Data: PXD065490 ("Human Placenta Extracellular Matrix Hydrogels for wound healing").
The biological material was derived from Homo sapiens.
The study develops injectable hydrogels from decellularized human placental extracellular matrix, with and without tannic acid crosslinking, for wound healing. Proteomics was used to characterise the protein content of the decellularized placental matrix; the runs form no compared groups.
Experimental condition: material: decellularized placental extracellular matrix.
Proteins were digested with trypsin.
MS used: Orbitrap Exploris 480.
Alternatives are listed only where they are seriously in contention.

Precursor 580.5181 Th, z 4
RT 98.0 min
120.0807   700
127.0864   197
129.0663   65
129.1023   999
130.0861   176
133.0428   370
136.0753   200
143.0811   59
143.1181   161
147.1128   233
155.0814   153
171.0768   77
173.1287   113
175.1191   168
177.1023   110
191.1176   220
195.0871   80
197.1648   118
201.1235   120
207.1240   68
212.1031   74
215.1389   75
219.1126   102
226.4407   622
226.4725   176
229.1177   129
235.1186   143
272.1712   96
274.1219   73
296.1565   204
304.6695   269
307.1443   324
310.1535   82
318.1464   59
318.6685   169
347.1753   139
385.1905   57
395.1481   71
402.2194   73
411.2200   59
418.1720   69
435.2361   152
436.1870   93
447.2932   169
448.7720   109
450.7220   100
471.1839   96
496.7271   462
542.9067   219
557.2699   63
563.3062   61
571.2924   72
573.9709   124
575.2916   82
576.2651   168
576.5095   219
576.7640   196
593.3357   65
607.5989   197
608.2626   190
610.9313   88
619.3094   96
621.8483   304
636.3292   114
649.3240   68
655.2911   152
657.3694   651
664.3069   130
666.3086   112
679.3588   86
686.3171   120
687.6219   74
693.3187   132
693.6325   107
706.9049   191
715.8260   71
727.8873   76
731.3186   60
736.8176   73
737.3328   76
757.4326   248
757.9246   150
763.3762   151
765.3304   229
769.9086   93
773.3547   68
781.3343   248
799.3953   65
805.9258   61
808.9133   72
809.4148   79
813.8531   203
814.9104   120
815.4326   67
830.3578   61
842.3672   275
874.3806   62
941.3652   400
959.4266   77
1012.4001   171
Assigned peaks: y1 (147.1128); y2 (307.1443); y3 (436.1870); y5 (664.3069); y8^2 (496.7271); y11^2 (655.2911); y12^2 (736.8176); y13^2 (765.3304); y14^2 (813.8531); y14^3 (542.9067); y15^2 (842.3672); y16^3 (607.5989); y17^2 (959.4266); b3 (402.2194); b5 (636.3292); b5^2 (318.6685); b6^2 (347.1753); y1-18 (129.1023); y1-17 (130.0861); y3-18 (418.1720); b3-17 (385.1905); b5-17 (619.3094); b5-17^2 (310.1535); precursor-17^4 (576.2651); GPG internal (212.1031); PGY internal (318.1464); C[Carbamidomethyl]PH internal (395.1481); Imm-C(cam) (133.0428); Imm-Y (136.0753)
Potential peptides: {"KIC[Carbamidomethyl]PHGPGYTTDGRDIDEC[Carbamidomethyl]K": 0.99}
Mods: carbamidomethylation on C3 and carbamidomethylation on C19 | Formula: C96H151N29O34S2 | Calculated mass: 2318.0420 Da | Precursor error: +0.6 ppm | Cleavages seen: 12 of 19 | Protein: Fibrillin-2 (FBN2, P35556) | Measured neutral mass: 2318.043 Da